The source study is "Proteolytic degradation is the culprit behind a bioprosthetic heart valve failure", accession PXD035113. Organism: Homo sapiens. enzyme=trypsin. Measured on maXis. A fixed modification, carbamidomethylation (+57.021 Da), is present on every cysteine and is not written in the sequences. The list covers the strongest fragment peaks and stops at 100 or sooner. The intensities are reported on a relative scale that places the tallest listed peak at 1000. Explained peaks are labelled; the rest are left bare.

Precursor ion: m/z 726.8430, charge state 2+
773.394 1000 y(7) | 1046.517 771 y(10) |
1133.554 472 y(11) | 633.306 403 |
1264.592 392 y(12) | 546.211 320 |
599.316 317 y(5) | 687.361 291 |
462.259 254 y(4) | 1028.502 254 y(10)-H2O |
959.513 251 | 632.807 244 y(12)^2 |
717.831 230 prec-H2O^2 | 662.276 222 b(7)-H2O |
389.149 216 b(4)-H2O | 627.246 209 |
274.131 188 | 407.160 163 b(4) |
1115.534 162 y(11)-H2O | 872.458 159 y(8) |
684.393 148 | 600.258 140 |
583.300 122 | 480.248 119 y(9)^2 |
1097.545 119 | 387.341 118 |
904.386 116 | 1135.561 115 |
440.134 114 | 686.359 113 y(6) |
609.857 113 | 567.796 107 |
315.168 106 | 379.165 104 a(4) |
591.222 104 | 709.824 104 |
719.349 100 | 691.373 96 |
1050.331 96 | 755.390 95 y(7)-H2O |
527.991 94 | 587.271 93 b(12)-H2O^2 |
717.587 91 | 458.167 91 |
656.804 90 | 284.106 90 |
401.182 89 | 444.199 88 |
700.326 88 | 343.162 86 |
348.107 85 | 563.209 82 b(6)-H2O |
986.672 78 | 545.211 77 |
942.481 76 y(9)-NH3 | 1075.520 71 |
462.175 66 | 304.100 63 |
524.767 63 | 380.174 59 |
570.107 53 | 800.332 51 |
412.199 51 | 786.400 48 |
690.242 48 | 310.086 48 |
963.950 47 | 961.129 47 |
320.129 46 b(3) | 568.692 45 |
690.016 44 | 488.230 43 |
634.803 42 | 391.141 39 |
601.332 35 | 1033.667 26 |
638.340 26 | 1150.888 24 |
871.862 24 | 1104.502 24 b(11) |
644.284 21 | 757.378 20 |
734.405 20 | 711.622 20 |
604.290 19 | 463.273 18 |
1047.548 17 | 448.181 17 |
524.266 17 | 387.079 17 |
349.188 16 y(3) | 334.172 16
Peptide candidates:
* STMSSSVSSHLSSR (0.99)
Mods: none; Elemental formula: C56H97N19O24S; Precursor mass error: +2.7 ppm; Share of listed intensity explained: 49%; Measured neutral mass: 1451.671 Da